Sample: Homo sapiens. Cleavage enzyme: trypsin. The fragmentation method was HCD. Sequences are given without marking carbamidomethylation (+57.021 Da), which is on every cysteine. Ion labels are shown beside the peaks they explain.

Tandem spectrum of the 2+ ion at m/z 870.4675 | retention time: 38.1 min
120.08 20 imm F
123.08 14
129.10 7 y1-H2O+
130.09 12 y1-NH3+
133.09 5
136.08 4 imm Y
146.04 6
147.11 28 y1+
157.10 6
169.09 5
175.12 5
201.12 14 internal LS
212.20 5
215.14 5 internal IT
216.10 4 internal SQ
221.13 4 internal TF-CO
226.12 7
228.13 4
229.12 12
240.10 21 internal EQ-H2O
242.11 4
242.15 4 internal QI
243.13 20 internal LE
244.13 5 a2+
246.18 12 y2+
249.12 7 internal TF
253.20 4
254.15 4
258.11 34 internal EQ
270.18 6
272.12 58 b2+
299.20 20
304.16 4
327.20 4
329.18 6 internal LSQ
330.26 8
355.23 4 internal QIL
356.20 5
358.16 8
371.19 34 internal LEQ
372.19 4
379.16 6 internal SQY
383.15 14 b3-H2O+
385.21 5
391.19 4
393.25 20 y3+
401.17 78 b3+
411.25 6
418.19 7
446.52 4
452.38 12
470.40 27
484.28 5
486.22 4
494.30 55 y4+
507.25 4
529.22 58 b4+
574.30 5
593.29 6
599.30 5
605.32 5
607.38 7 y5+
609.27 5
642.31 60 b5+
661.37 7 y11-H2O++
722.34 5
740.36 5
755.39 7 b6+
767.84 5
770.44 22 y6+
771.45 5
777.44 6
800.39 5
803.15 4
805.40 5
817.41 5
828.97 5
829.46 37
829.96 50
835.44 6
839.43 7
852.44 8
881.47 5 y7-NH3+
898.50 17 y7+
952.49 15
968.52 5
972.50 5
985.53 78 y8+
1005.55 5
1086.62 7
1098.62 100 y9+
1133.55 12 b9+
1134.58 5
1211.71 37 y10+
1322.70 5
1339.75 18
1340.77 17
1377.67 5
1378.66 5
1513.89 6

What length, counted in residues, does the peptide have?
14 residues.

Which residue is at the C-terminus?
Lysine [K].

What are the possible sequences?
[Carbamyl]-DLEQILSQYITFVK
How sure: confident, 99%

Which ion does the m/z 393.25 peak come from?
You are looking at y3+ at m/z 393.25, which corresponds to the last 3 residues (FVK), charge 1+.